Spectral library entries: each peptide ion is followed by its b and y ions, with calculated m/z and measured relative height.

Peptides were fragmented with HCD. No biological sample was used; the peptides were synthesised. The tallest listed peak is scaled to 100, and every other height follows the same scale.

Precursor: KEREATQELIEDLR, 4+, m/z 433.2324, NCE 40
175.1190	31	y1
288.2030	100	y2
307.6665	2	b5 2+
358.1903	9	b6 2+
403.2299	13	y3
422.2196	13	b7 2+
486.7409	13	b8 2+
532.2725	26	y4
543.2885	3	b4
614.3256	3	b5
645.3566	12	y5
715.3734	4	b6
843.4319	4	b7
972.4745	5	b8

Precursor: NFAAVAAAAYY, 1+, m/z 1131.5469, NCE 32
262.1186	59	b2
333.1557	88	b3
345.1445	9	y2
404.1928	100	b4
503.2613	40	b5
574.2984	34	b6
645.3355	29	b7
716.3726	24	b8
787.4097	7	b9
950.4730	1	b10

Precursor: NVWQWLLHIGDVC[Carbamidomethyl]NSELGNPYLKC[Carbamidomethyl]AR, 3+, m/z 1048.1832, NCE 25
175.1190	17	y1
214.1186	29	b2
400.1979	20	b3
406.1867	12	y3
454.2446	20	y7 2+
528.2565	22	b4
534.2817	17	y4
596.3188	13	y10 2+
714.3358	28	b5
810.4291	9	y6
827.4199	29	b6
841.3929	17	y14 2+
890.9271	54	y15 2+
907.4818	51	y7
940.5040	16	b7
948.4406	13	y16 2+
976.9513	72	y17 2+
1021.5248	20	y8
1033.4933	59	y18 2+
1061.5123	9	b18 2+
1077.5629	20	b8
1078.5463	55	y9
1102.0228	100	y19 2+
1118.5338	14	b19 2+
1158.5648	58	y20 2+
1190.6470	22	b9
1191.6302	30	y10
1215.1068	48	y21 2+
1308.1465	38	y22 2+
1320.6729	10	y11
1362.6953	16	b11
1372.1758	25	y23 2+
1461.7638	14	b12
1465.2155	28	y24 2+

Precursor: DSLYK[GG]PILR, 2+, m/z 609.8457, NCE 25
175.1190	7	y1
203.0663	7	b2
288.2030	4	y2
316.1503	24	b3
370.7425	5	y5 2+
401.2871	1	y3
452.2742	51	y6 2+
479.2137	11	b4
498.3398	100	y4
508.8162	44	y7 2+
552.3322	10	y8 2+
721.3515	22	b5
740.4777	52	y5
903.5411	48	y6
931.4883	1	b7
1016.6251	5	y7
1044.5724	2	b8

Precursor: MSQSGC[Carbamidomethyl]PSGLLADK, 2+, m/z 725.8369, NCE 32
147.1128	12	y1
219.0798	8	b2
262.1397	15	y2
333.1768	22	y3
347.1384	6	b3
400.7292	4	y8 2+
434.1704	6	b4
446.2609	24	y4
480.7446	2	y9 2+
491.1919	2	b5
559.3450	4	y5
616.3665	14	y6
651.2225	1	b6
703.3985	8	y7
800.4512	100	y8
960.4819	13	y9
1017.5034	35	y10
1104.5354	48	y11
1232.5940	3	y12
1319.6260	5	y13

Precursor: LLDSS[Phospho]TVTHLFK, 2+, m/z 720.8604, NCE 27
147.1128	50	y1
227.1754	98	b2
294.1812	59	y2
342.2024	81	b3
407.2653	30	y3
429.2344	13	b4
506.7468	7	y8 2+
544.3242	36	y4
550.2628	18	y9 2+
574.2734	9	b10 2+
607.7763	100	y10 2+
645.3719	52	y5
664.3183	69	y11 2+
744.4403	14	y6
845.4880	35	y7
1012.4863	20	y8
1034.4554	9	b9
1099.5183	45	y9
1147.5394	24	b10
1214.5453	98	y10
1294.6079	26	b11

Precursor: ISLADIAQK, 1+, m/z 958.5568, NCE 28
147.1128	6	y1
201.1234	9	b2
275.1714	23	y2
314.2074	7	b3
346.2085	97	y3
385.2445	20	b4
459.2926	72	y4
500.2715	100	b5
574.3195	41	y5
613.3555	33	b6
645.3566	30	y6
684.3926	35	b7
758.4407	20	y7
812.4512	21	b8
845.4727	17	y8